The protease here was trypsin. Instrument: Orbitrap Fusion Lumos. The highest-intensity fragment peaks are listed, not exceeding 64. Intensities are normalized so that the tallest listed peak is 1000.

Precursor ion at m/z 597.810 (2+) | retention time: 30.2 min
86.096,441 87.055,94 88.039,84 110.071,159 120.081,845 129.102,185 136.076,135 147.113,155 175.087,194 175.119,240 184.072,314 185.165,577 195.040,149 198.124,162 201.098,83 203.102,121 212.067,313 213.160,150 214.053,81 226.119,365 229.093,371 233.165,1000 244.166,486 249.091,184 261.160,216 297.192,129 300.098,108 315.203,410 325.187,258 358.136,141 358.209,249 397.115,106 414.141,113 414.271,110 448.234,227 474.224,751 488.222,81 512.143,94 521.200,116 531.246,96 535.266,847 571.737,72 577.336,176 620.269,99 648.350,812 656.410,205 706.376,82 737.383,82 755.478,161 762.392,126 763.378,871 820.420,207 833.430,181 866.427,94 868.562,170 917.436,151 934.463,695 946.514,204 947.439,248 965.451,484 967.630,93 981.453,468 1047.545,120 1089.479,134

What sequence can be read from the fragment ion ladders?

Precursor at m/z 597.810 and 2+, hence neutral mass 1193.605 Da.

Reading from the C-terminal end, the y series starts at water plus a proton (19.018):
y1 147.113: +128.095 = K
y2 244.166: +97.053 = P
y3 315.203: +71.037 = A
y4 414.271: +99.068 = V
y5 577.336: +163.065 = Y
y6 706.376: +129.040 = E
y7 820.420: +114.044 = N
y8 934.463: +114.043 = N
y9 1047.545: +113.082 = L/I
Gap between the last y ion and the whole peptide (MH+): 147.07 = F

Assigned peptide FLNNEYVAPK, theoretical mass 1193.608 Da. The steps do not tell L from I, so the letters chosen there are not shown by the ladders.

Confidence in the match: near certain, 99%
Interpreted peaks:
ion	m/z
y1	147.113
y2	244.166
y3	315.203
y4	414.271
y5	577.336
y6	706.376
y7	820.420
y8	934.463
y9	1047.545
b2	261.160
y1-H2O	129.102
y3-H2O	297.192
y8-NH3	917.436
a2	233.165
internal NNE	358.136
internal NNEY	521.200
L/I immonium	86.096
N immonium	87.055
F immonium	120.081
Y immonium	136.076